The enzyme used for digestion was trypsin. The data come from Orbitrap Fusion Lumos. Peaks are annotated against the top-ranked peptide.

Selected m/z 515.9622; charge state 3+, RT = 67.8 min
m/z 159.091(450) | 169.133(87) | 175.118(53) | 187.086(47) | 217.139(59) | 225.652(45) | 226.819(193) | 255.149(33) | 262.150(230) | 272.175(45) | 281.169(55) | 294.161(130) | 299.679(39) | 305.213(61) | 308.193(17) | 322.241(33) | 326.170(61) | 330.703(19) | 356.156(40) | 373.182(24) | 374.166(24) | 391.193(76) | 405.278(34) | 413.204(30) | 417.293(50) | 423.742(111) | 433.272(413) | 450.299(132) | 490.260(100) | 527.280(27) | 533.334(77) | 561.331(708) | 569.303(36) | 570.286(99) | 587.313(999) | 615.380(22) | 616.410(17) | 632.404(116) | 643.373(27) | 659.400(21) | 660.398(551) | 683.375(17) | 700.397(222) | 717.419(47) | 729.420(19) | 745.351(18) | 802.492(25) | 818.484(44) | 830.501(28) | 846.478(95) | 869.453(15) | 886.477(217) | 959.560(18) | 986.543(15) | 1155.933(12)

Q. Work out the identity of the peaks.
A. y1 (175.118) | y2 (262.150) | y3 (391.193) | y4 (490.260) | y5 (587.313) | y5 2+ (294.161) | y6 (700.397) | y7 (886.477) | b1 (433.272) | b2 (561.331) | b3 (660.398) | b4 (846.478) | b5 (959.560) | y3-H2O (373.182) | y3-NH3 (374.166) | y5-H2O (569.303) | y5-NH3 (570.286) | y6-NH3 (683.375) | y7-NH3 (869.453) | b3-NH3 (643.373) | a1 (405.278) | a2 (533.334) | a3 (632.404) | a4 (818.484) | internal-PVE (326.170) | internal-PVES (413.204) | Imm-W (159.091) | tag ion (305.213)

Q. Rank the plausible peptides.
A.
- [TMTpro]-QQVWLPVESR | almost certain

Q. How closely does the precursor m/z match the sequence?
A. With a calculated m/z of 515.9618, the error comes to +0.8 ppm.

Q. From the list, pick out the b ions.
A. b1, b2, b3, b4 and b5.

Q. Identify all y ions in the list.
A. y1, y2, y3, y4, y5, y6 and y7.

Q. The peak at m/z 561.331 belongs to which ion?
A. The ion at m/z 561.331 is b2, corresponding to the first 2 residues (QQ), charge 1+.